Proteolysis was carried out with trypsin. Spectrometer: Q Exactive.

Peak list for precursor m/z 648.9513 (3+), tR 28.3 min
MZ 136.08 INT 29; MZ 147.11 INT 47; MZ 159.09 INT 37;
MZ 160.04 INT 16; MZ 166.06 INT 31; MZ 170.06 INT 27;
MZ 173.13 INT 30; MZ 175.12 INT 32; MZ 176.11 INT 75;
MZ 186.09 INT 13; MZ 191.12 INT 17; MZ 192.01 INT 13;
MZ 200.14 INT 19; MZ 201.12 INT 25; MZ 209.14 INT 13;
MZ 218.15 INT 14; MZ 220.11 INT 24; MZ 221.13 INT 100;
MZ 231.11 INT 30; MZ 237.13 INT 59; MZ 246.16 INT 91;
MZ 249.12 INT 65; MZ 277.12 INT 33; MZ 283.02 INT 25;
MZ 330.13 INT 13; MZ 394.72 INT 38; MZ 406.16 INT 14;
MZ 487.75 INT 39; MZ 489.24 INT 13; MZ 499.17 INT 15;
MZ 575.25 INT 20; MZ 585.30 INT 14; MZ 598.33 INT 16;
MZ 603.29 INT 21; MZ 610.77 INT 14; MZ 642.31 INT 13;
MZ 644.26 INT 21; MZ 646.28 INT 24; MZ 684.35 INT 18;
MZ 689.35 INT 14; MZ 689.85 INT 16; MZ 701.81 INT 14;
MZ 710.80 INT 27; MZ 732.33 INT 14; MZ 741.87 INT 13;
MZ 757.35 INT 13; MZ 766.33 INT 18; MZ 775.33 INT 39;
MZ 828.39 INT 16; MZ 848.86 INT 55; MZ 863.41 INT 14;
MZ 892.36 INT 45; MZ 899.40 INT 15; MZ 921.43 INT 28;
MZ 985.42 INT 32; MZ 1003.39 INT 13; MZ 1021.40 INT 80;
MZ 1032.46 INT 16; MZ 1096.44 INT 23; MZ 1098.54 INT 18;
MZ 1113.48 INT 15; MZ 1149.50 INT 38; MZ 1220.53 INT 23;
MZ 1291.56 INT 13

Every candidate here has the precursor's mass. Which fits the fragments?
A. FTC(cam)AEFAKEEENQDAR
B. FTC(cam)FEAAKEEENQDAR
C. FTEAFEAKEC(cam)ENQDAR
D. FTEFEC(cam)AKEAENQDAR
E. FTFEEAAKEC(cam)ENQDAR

Final answer: E, FTFEEAAKEC(cam)ENQDAR. b and y ions matched in the spectrum: 8 for A, 8 for B, 14 for C, 11 for D and 18 for E.

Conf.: 99%
Assigned peaks:
- a2, 221.13
- y2, 246.16
- y8, 1021.40
- b2, 249.12
- y14²⁺, 848.86
- y7, 892.36
- y13²⁺, 775.33
- y9, 1149.50
- internal-FE, 277.12
- y1, 175.12
- b2-H2O, 231.11
- y12²⁺, 710.80
- y11²⁺, 646.28
- y10, 1220.53
- y5, 603.29
- y9²⁺, 575.25
- internal-AK, 200.14
- y13-H2O²⁺, 766.33
- y15²⁺, 899.40
- y6, 732.33
- y12-H2O²⁺, 701.81
- y10²⁺, 610.77
- y11, 1291.56
- y8-H2O, 1003.39
- y4, 489.24
- internal-EEA, 330.13